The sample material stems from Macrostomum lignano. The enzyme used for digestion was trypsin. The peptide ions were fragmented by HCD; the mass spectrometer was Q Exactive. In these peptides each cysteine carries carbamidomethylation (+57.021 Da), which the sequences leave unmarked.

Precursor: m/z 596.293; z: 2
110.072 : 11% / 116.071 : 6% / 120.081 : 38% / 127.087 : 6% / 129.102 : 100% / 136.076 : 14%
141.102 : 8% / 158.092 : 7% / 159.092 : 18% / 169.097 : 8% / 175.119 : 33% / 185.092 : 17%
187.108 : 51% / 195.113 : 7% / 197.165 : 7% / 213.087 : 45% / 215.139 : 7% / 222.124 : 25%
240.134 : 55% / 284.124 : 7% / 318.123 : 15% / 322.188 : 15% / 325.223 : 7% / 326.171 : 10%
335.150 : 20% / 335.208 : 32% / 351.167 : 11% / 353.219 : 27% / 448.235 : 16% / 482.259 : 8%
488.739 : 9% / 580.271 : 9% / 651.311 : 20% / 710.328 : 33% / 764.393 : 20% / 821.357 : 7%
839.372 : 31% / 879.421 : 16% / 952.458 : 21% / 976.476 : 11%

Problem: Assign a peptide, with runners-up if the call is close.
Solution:
#1 [Gln->pyro-Glu]-QKLEDFLCR (0.99)

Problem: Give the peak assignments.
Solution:
120.081	imm(F)
158.092	y1-NH3
175.119	y1
222.124	b2-H2O
240.134	b2
318.123	y2-NH3
325.223	a3
335.150	y2
335.208	b3-H2O
353.219	b3
448.235	y3
482.259	b4
710.328	y5
821.357	y6-H2O
839.372	y6
952.458	y7

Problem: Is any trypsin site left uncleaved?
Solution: 1; cleavage was missed after K2.

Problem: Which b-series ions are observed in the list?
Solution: b2, b3 and b4.

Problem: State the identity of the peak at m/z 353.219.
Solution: At m/z 353.219: b3, corresponding to the first 3 residues (QKL), charge 1+.